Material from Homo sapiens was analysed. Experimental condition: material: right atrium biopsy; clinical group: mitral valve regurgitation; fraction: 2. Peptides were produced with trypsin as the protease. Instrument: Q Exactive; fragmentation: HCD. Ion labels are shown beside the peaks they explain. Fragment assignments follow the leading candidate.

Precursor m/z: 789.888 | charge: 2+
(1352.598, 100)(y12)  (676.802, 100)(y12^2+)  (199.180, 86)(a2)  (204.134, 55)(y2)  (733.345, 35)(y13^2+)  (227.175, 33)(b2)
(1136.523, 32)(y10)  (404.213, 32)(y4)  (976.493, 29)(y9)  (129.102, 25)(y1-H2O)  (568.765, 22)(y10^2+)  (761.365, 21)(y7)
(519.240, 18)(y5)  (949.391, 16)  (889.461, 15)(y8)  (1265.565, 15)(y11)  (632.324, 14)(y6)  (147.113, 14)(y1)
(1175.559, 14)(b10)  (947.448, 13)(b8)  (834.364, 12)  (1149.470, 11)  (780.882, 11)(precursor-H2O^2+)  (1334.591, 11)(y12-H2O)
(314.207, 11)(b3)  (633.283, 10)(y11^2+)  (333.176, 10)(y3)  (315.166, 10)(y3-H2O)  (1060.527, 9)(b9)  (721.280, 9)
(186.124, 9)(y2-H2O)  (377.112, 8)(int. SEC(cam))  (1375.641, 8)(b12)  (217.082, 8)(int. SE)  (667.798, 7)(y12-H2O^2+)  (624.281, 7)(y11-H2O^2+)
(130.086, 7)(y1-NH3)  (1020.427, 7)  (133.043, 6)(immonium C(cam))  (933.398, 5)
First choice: IISEC(cam)SKEIDAEGK [99%]
PTMs: carbamidomethylation on C5; Calculated mass: 1577.7607 Da; Explained intensity: 93%; Bonds covered: 13 of 13; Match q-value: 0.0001; Protein match: Mitochondrial import receptor subunit TOM70 (TOMM70, O94826); Protein positions: 313-326; Residues whose order the peaks leave open: none